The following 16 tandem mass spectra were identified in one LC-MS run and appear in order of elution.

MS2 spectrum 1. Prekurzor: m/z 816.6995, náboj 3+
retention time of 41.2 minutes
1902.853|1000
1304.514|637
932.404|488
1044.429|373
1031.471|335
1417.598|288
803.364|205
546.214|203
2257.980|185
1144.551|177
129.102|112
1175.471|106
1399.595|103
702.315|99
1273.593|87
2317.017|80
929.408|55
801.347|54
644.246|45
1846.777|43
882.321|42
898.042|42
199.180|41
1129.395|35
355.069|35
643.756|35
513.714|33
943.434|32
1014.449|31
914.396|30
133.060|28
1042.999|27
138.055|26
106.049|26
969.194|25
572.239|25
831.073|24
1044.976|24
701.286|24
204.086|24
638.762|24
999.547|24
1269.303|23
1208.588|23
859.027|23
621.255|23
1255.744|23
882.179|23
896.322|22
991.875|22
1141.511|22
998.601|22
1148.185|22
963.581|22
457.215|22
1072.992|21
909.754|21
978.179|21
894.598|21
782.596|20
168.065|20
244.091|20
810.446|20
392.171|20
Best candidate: RNGEDQTQDMELVETRPSGDGN (0.99)
Precursor neutral mass: 2447.077 Da
Matched peaks: {"y(1) +N": 133.060, "y(6)": 546.214, "y(7) +R": 702.315, "y(8) +T": 803.364, "y(9) +E": 932.404, "y(10) +V": 1031.471, "y(11) +L": 1144.551, "y(12) +E": 1273.593, "b(4)": 457.215, "b(5) +D": 572.239, "b(7) +QT": 801.347, "b(8) +Q": 929.408, "b(9) +D": 1044.429, "b(10) +M": 1175.471, "b(11) +E": 1304.514, "b(12) +L": 1417.598, "b(16)": 1902.853, "y(9)-H2O": 914.396, "y(10)-NH3": 1014.449, "b(7)-H2O++": 392.171, "b(9)-H2O++": 513.714, "b(11)-H2O++": 643.756, "b(11)-NH3++": 644.246, "b(12)-H2O": 1399.595, "int. DQ": 244.091}

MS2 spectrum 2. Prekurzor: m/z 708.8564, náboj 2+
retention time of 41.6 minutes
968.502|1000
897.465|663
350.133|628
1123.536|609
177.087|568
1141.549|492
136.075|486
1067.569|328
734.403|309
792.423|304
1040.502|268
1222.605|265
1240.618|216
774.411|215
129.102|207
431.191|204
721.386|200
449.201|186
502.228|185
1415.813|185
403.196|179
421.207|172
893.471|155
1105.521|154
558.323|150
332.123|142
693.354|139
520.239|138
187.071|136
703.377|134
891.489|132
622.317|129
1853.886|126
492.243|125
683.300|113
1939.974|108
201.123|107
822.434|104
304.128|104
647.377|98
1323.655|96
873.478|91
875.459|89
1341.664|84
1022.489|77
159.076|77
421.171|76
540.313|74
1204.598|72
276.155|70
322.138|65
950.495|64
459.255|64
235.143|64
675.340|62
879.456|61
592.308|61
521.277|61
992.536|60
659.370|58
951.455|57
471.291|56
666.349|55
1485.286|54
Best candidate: EGYVAYSKAATVTG (0.99)
Precursor neutral mass: 1415.698 Da
Matched peaks: {"y(2) +TG": 177.087, "y(3) +V": 276.155, "y(7)": 647.377, "y(8) +S": 734.403, "y(9) +Y": 897.465, "y(10) +A": 968.502, "y(11) +V": 1067.569, "b(2) +EG": 187.071, "b(3) +Y": 350.133, "b(4) +V": 449.201, "b(5) +A": 520.239, "b(6) +Y": 683.300, "b(10)": 1040.502, "b(11) +T": 1141.549, "b(12) +V": 1240.618, "b(13) +T": 1341.664, "y(9)-H2O": 879.456, "y(10)-H2O": 950.495, "b(3)-H2O": 332.123, "b(4)-H2O": 431.191, "b(5)-H2O": 502.228, "b(9)-H2O": 951.455, "b(10)-H2O": 1022.489, "b(11)-H2O": 1123.536, "b(12)-H2O": 1222.605, "b(13)-H2O": 1323.655, "a(2)": 159.076, "a(3)": 322.138, "a(4)": 421.207, "a(5)": 492.243, "int. TV": 201.123, "Imm-Y": 136.075}

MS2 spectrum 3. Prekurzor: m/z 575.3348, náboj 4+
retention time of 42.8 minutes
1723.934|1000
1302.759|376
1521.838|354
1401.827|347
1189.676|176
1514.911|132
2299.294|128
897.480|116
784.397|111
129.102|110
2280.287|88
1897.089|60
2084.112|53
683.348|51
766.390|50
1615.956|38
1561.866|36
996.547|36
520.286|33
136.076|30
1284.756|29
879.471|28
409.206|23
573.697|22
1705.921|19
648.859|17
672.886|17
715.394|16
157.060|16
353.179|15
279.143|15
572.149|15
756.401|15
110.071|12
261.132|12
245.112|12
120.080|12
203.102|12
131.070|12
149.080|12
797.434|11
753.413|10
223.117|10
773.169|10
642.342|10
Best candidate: SRYLYTLVITDKEKAEKLK (0.90)
Precursor neutral mass: 2297.310 Da
Matched peaks: {"y(10)": 1189.676, "y(11) +I": 1302.759, "y(12) +V": 1401.827, "y(13) +L": 1514.911, "y(14) +T": 1615.956, "b(4)": 520.286, "b(5) +Y": 683.348, "b(6) +T": 784.397, "b(7) +L": 897.480, "b(8) +V": 996.547, "y(1)-H2O": 129.102, "y(11)-H2O": 1284.756, "b(6)-H2O": 766.390, "b(7)-H2O": 879.471, "a(6)": 756.401, "Imm-Y": 136.076}

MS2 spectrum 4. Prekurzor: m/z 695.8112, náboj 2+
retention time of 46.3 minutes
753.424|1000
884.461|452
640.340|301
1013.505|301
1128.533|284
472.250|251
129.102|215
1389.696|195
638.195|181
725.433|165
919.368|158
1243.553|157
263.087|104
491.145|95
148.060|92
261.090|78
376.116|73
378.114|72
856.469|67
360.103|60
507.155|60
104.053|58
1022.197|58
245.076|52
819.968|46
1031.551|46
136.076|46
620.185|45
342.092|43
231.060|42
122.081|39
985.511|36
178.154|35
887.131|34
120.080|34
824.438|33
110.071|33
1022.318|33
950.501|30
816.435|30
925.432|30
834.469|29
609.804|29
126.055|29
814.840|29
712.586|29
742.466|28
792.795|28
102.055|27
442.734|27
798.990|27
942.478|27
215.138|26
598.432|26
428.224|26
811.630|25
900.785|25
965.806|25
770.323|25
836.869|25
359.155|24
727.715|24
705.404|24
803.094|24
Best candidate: RDVTPAIMEDDE (0.99)
Precursor neutral mass: 1389.608 Da
Matched peaks: {"y(1) +E": 148.060, "y(2) +D": 263.087, "y(3) +D": 378.114, "y(4) +E": 507.155, "y(5) +M": 638.195, "y(8) +PAI": 919.368, "b(4)": 472.250, "b(6) +PA": 640.340, "b(7) +I": 753.424, "b(8) +M": 884.461, "b(8)++": 442.734, "b(9) +E": 1013.505, "b(10) +D": 1128.533, "b(11) +D": 1243.553, "y(2)-H2O": 245.076, "y(3)-H2O": 360.103, "y(5)-H2O": 620.185, "a(7)": 725.433, "a(8)": 856.469, "a(9)": 985.511, "int. DD": 231.060, "int. ME": 261.090, "int. MED": 376.116, "int. MEDD": 491.145, "Imm-E": 102.055, "Imm-M": 104.053}

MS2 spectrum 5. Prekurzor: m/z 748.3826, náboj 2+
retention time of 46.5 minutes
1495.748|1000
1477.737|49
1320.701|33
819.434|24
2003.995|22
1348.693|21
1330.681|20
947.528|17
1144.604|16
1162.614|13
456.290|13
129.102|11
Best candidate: RSVITFDKGGTWE (0.90)
Precursor neutral mass: 1494.751 Da
Matched peaks: {"b(4)": 456.290, "b(7) +TFD": 819.434, "b(8) +K": 947.528, "b(11) +GGT": 1162.614, "b(12) +W": 1348.693, "b(11)-H2O": 1144.604, "b(12)-H2O": 1330.681, "a(12)": 1320.701, "parent": 1495.748}

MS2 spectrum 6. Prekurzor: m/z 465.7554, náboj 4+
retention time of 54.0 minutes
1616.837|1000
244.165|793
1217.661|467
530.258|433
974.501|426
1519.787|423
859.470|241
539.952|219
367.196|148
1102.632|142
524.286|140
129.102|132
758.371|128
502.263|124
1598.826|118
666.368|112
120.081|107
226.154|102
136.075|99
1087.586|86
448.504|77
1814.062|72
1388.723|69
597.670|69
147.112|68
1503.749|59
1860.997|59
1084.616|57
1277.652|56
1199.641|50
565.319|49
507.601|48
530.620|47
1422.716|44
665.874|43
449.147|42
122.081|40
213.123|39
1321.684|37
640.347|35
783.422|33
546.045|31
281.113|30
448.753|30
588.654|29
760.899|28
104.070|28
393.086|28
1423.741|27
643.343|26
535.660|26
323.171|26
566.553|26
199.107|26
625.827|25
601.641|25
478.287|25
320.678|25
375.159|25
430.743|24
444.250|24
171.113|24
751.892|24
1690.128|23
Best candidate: PPTAYIDFARQKLDPK (0.99)
Precursor neutral mass: 1858.992 Da
Matched peaks: {"y(1) +K": 147.112, "y(2) +P": 244.165, "y(8)++": 478.287, "y(9) +F": 1102.632, "y(10) +D": 1217.661, "y(11)++ +I": 665.874, "y(11)+++": 444.250, "b(4)": 367.196, "b(5) +Y": 530.258, "b(6) +I": 643.343, "b(7) +D": 758.371, "b(12)": 1388.723, "b(14) +LD": 1616.837, "y(1)-H2O": 129.102, "y(2)-H2O": 226.154, "y(9)-H2O": 1084.616, "y(10)-H2O": 1199.641, "b(14)-H2O": 1598.826, "a(5)": 502.263, "int. PT-CO": 171.113, "int. PT": 199.107, "Imm-F": 120.081, "Imm-Y": 136.075}

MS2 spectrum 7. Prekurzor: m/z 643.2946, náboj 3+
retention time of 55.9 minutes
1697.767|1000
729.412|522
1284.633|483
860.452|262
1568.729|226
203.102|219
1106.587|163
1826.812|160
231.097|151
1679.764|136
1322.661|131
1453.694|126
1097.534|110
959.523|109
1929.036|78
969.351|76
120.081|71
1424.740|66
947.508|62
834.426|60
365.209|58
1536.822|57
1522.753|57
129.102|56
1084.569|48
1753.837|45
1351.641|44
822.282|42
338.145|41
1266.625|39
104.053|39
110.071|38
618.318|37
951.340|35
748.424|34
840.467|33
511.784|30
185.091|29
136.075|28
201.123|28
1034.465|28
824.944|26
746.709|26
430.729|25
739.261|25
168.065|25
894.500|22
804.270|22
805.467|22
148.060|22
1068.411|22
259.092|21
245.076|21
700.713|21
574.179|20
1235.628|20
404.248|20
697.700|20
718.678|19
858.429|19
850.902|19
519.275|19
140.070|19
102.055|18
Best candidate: TEEDMSEFVMPIDKEK (0.99)
Precursor neutral mass: 1926.862 Da
Matched peaks: {"y(3) +KEK": 404.248, "y(4) +D": 519.275, "y(6) +PI": 729.412, "y(6)++": 365.209, "y(7) +M": 860.452, "y(7)++": 430.729, "y(8) +V": 959.523, "y(9) +F": 1106.587, "y(10) +E": 1235.628, "y(10)++": 618.318, "y(11) +S": 1322.661, "y(12) +M": 1453.694, "y(13) +D": 1568.729, "y(14) +E": 1697.767, "y(15) +E": 1826.812, "b(2) +TE": 231.097, "b(7)": 822.282, "b(8) +F": 969.351, "b(9) +V": 1068.411, "y(1)-H2O": 129.102, "y(14)-H2O": 1679.764, "b(7)-H2O": 804.270, "b(8)-H2O": 951.340, "a(2)": 203.102, "int. ED": 245.076, "int. EE": 259.092, "Imm-E": 102.055, "Imm-M": 104.053, "Imm-F": 120.081}

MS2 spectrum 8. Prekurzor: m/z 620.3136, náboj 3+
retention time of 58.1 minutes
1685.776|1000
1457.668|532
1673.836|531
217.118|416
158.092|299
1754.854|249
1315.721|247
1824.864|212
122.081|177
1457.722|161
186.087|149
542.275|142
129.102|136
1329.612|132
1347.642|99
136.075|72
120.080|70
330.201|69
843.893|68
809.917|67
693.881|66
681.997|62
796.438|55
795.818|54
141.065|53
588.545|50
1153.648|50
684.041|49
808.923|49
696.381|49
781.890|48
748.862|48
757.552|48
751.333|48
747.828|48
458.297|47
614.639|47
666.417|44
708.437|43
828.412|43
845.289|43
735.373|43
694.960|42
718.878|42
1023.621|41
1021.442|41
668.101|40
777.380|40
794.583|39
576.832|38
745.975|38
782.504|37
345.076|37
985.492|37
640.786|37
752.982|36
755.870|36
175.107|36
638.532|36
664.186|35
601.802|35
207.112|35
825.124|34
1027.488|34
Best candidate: NAGDDAYETTLHIKLPT (0.99)
Precursor neutral mass: 1857.919 Da
Matched peaks: {"y(2) +PT": 217.118, "y(3) +L": 330.201, "y(4) +K": 458.297, "y(6) +HI": 708.437, "y(9) +TTL": 1023.621, "y(10)++ +E": 576.832, "y(11) +Y": 1315.721, "y(12)++ +A": 693.881, "y(15) +GDD": 1673.836, "b(2) +NA": 186.087, "y(15)-H2O++": 828.412, "a(2)": 158.092, "parent-NH3+++": 614.639, "Imm-Y": 136.075}

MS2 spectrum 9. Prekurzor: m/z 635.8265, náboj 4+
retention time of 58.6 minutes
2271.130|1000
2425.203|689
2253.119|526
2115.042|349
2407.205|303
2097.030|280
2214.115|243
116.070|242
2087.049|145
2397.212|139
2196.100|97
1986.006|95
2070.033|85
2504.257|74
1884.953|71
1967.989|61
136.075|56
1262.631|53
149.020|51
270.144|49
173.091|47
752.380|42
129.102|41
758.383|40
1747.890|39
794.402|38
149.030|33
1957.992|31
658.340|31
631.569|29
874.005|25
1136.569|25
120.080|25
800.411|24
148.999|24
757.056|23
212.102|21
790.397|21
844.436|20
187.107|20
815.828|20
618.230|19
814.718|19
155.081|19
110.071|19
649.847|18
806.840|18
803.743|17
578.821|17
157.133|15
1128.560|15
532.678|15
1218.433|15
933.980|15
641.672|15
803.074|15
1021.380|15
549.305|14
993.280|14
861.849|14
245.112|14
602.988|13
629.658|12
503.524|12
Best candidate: EALDKWTEYRITAVAHTEVGPGP (0.90)
Precursor neutral mass: 2539.277 Da
Matched peaks: {"y(1) +P": 116.070, "y(2) +G": 173.091, "y(3) +P": 270.144, "b(15)": 1747.890, "b(16) +H": 1884.953, "b(17) +T": 1986.006, "b(18) +E": 2115.042, "b(19) +V": 2214.115, "b(20) +G": 2271.130, "b(22) +PG": 2425.203, "y(2)-H2O": 155.081, "b(16)-H2O++": 933.980, "b(17)-H2O": 1967.989, "b(18)-H2O": 2097.030, "b(19)-H2O": 2196.100, "b(20)-H2O": 2253.119, "b(22)-H2O": 2407.205, "a(18)": 2087.049, "a(22)": 2397.212, "parent-NH3++++": 631.569, "int. GPG": 212.102, "Imm-H": 110.071, "Imm-Y": 136.075}

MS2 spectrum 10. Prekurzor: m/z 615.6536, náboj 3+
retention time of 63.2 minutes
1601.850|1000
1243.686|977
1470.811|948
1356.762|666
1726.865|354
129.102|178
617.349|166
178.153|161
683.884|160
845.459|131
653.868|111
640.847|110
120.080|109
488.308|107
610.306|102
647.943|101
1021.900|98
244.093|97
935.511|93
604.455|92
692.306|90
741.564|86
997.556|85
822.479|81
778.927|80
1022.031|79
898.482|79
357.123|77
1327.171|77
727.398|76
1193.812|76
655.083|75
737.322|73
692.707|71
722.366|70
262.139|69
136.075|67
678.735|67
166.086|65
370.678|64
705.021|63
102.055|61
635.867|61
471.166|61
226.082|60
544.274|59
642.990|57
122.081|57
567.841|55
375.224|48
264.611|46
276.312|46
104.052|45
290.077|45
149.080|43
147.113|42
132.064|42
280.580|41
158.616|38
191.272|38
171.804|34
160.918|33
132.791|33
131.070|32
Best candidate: ENMNIRIEDIELLDK (0.99)
Precursor neutral mass: 1843.939 Da
Matched peaks: {"y(1) +K": 147.113, "y(2) +D": 262.139, "y(3) +L": 375.224, "y(4) +L": 488.308, "y(5) +E": 617.349, "y(7) +DI": 845.459, "y(10) +RIE": 1243.686, "y(11) +I": 1356.762, "y(12) +N": 1470.811, "y(13) +M": 1601.850, "b(2) +EN": 244.093, "y(1)-H2O": 129.102, "y(12)-NH3++": 727.398, "b(2)-H2O": 226.082, "b(3)-H2O": 357.123, "b(4)-H2O": 471.166, "b(6)-H2O++": 370.678, "a(1)": 102.055, "Imm-M": 104.052}

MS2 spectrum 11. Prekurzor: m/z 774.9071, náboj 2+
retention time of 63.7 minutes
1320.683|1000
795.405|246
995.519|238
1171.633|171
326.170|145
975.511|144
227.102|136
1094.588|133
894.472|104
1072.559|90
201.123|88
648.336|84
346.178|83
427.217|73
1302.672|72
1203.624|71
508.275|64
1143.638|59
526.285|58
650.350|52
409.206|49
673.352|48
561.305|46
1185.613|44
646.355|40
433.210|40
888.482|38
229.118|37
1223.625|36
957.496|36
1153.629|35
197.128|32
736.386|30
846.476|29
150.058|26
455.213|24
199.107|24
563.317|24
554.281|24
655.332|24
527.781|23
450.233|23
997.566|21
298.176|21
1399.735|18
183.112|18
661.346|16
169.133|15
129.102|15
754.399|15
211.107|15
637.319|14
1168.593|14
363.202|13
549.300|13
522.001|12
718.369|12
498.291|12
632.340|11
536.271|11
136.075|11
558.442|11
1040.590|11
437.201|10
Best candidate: EVPEVTVFSKSPVM (0.99)
Precursor neutral mass: 1547.800 Da
Matched peaks: {"y(1) +M": 150.058, "y(3) +PV": 346.178, "y(4) +S": 433.210, "y(5) +K": 561.305, "y(6) +S": 648.336, "y(7) +F": 795.405, "y(8) +V": 894.472, "y(9) +T": 995.519, "y(10) +V": 1094.588, "y(11) +E": 1223.625, "y(12) +P": 1320.683, "b(2) +EV": 229.118, "b(3) +P": 326.170, "b(4) +E": 455.213, "b(5) +V": 554.281, "b(6) +T": 655.332, "b(7) +V": 754.399, "b(11)": 1203.624, "b(13) +PV": 1399.735, "y(12)-H2O": 1302.672, "b(2)-H2O": 211.107, "b(4)-H2O": 437.201, "b(5)-H2O": 536.271, "b(6)-H2O": 637.319, "b(7)-H2O": 736.386, "b(11)-H2O": 1185.613, "a(2)": 201.123, "a(3)": 298.176, "a(4)": 427.217, "a(5)": 526.285, "int. VP-CO": 169.133, "int. VP": 197.128, "int. PE-CO": 199.107, "int. PE": 227.102, "int. FSK": 363.202, "int. FSKS": 450.233, "int. PEVTVF": 673.352}

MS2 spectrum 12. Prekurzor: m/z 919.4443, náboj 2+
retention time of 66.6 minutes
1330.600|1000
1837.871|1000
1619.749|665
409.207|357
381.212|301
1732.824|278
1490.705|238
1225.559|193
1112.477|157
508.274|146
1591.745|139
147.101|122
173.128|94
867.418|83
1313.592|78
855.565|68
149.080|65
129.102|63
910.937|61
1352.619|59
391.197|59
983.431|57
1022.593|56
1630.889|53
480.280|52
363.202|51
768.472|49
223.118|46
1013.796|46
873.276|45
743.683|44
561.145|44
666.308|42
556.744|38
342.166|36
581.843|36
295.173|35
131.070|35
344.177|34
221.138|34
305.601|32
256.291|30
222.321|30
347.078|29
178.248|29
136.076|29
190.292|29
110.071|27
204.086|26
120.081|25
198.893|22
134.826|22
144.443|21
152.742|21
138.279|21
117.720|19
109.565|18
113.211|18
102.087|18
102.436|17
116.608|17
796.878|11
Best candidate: (pyro)-QPSIVPFTHHAYEELS (0.90)
Precursor neutral mass: 1836.874 Da
Matched peaks: {"y(11)": 1330.600, "b(4)": 409.207, "b(5) +V": 508.274, "b(13)": 1490.705, "b(14) +E": 1619.749, "b(15) +L": 1732.824, "b(4)-H2O": 391.197, "a(4)": 381.212, "a(5)": 480.280, "a(14)": 1591.745, "parent": 1837.871, "Imm-H": 110.071, "Imm-F": 120.081, "Imm-Y": 136.076}

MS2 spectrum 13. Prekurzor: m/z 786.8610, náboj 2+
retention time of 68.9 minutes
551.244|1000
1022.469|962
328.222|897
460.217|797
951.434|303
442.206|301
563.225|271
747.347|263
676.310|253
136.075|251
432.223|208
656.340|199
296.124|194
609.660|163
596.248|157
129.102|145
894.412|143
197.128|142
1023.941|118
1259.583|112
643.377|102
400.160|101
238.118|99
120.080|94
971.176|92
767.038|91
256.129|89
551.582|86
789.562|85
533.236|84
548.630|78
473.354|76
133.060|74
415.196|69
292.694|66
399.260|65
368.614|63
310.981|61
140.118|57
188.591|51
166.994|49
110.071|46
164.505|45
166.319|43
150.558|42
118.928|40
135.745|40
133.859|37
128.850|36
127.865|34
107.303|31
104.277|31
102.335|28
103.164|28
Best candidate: DFHYIAFGAPGTYN (0.99)
Precursor neutral mass: 1571.707 Da
Matched peaks: {"y(1) +N": 133.060, "y(2) +Y": 296.124, "y(5) +PGT": 551.244, "b(3) +DFH": 400.160, "b(4) +Y": 563.225, "b(5) +I": 676.310, "b(6) +A": 747.347, "b(7) +F": 894.412, "b(8) +G": 951.434, "b(9) +A": 1022.469, "y(5)-H2O": 533.236, "b(12)-H2O": 1259.583, "int. PGT-H2O": 238.118, "int. PGT": 256.129, "Imm-H": 110.071, "Imm-F": 120.080, "Imm-Y": 136.075}

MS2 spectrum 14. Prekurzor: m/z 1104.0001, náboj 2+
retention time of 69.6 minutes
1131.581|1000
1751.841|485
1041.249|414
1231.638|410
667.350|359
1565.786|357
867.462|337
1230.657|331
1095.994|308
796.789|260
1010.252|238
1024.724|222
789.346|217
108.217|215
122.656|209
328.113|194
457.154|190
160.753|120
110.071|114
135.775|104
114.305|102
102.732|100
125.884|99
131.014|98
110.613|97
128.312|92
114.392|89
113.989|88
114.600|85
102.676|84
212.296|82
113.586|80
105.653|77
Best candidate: DPDEGENGYVTYSIANLNHV (0.90)
Precursor neutral mass: 2205.986 Da
Matched peaks: {"y(6)": 667.350, "y(8) +SI": 867.462, "y(10) +TY": 1131.581, "y(11) +V": 1230.657, "b(3) +DPD": 328.113, "b(4) +E": 457.154, "Imm-H": 110.071}

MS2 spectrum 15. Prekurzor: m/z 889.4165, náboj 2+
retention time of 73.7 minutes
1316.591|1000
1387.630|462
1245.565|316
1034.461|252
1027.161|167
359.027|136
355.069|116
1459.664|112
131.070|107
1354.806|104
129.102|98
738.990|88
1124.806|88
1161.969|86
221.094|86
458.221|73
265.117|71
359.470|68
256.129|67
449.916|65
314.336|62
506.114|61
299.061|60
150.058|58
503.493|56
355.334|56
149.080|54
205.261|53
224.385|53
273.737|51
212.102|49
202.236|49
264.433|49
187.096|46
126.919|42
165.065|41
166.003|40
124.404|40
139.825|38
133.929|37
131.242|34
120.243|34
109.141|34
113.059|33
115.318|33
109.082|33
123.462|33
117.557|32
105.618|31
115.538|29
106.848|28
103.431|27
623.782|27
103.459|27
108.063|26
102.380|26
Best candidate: TTGPTPFSNMPNAAAVAM (0.90)
Precursor neutral mass: 1776.818 Da
Matched peaks: {"y(1) +M": 150.058, "y(2) +A": 221.094, "b(5)": 458.221, "b(10)": 1034.461, "b(12) +PN": 1245.565, "b(13) +A": 1316.591, "b(14) +A": 1387.630, "int. PN": 212.102, "int. TGP": 256.129}

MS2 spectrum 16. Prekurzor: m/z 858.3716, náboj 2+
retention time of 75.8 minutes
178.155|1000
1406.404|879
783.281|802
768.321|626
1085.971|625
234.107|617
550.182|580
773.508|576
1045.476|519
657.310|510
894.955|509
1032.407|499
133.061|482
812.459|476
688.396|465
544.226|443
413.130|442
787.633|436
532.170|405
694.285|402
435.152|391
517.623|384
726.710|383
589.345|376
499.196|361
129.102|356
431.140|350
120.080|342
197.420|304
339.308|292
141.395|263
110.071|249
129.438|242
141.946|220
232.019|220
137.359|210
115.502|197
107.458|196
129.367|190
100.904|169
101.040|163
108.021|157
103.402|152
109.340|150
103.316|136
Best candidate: EEGDIIYITDMSDTN (0.90)
Precursor neutral mass: 1714.729 Da
Matched peaks: {"y(1) +N": 133.061, "y(2) +T": 234.107, "y(7)": 783.281, "b(4)": 431.140, "b(5) +I": 544.226, "b(6) +I": 657.310, "y(5)-NH3": 550.182, "b(4)-H2O": 413.130, "int. TDMS": 435.152}

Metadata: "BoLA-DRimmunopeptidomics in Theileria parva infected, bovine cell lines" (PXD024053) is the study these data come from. Species of origin: Bos taurus. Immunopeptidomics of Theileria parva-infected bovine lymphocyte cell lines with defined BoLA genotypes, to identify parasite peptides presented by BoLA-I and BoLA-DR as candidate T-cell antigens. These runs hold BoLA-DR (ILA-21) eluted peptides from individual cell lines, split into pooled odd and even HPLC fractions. Which protease was used? None; the peptides were measured undigested.